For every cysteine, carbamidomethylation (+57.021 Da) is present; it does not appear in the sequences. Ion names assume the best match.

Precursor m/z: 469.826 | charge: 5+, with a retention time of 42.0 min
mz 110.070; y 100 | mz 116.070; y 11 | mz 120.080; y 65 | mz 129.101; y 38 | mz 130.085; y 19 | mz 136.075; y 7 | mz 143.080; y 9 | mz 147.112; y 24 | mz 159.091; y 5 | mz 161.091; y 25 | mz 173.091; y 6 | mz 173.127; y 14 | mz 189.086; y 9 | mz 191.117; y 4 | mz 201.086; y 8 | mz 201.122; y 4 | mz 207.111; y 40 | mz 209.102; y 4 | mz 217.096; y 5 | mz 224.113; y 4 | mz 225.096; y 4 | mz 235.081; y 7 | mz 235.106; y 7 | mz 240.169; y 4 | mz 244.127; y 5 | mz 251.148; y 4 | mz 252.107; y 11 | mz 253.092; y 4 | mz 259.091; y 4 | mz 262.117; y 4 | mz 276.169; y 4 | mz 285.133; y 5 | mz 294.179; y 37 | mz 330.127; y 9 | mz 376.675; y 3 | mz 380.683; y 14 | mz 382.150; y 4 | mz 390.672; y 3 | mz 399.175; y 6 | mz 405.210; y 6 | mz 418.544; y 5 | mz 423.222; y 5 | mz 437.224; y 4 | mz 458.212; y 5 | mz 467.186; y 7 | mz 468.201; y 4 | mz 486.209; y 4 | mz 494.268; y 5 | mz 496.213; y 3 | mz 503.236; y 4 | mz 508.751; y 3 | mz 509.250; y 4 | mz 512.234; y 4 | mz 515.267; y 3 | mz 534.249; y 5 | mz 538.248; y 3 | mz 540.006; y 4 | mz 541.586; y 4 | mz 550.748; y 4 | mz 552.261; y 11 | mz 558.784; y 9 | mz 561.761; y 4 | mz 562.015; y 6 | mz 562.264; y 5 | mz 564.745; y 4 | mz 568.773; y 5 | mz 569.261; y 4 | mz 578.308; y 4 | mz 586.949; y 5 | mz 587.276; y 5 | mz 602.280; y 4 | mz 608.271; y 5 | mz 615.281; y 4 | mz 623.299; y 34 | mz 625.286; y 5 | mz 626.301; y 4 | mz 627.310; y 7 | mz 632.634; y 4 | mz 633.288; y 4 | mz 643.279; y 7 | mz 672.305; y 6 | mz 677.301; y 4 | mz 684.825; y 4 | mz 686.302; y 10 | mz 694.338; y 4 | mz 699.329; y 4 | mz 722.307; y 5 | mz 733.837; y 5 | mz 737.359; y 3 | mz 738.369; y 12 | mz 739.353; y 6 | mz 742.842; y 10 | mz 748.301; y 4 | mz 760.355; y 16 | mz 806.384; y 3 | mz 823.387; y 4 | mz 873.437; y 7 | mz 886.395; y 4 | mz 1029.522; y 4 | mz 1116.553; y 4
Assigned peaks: 147.112: y1 +K, 294.179: y2 +F, 423.222: y3 +E, 552.261: y4 +E, 623.299: y5 +A, 760.355: y6 +H, 380.683: y6^2+, 873.437: y7 +L, 437.224: y7^2+, 1029.522: y9 +GV, 515.267: y9^2+, 1116.553: y10 +S, 558.784: y10^2+, 627.310: y11^2+ +H, 418.544: y11^3+, 684.825: y12^2+ +D, 806.384: y14^2+ +DK, 586.949: y15^3+ +F, 632.634: y16^3+ +H, 189.086: b2 +TS, 129.101: y1-H2O, 130.085: y1-NH3, 276.169: y2-H2O, 405.210: y3-H2O, 534.249: y4-H2O, 161.091: a2, 173.091: internal-AE-CO, 201.086: internal-AE, 207.111: internal-SF-CO, 209.102: internal-HA, 217.096: internal-SF-H2O, 224.113: internal-NH-CO, 225.096: internal-HS, 235.106: internal-SF, 244.127: internal-DK, 251.148: internal-LH, 252.107: internal-NH, 253.092: internal-DH, 259.091: internal-EE, 262.117: internal-FN, 285.133: internal-HF, 330.127: internal-AEE, 399.175: internal-FNH, 467.186: internal-HAEE, 486.209: internal-SFNH, 496.213: internal-DKDH, 110.070: H immonium, 120.080: F immonium
Leading candidate: TSFNHFDKDHSGVLHAEEFK (99%)
Chemical formula: C105H149N29O33
Calculated mass: 2344.0873 Da
Intensity explained: 69%
Cleavages seen: 15 of 19
Protein's organism: Labeo rohita

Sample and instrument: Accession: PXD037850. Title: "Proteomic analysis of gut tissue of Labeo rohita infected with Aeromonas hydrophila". Source organism: Labeo rohita. Conditions of this sample: material: intestine tissue; treatment: vehicle (PBS injection); time: 48 hours post infection. The protease here was trypsin. These are HCD spectra acquired on Orbitrap Fusion.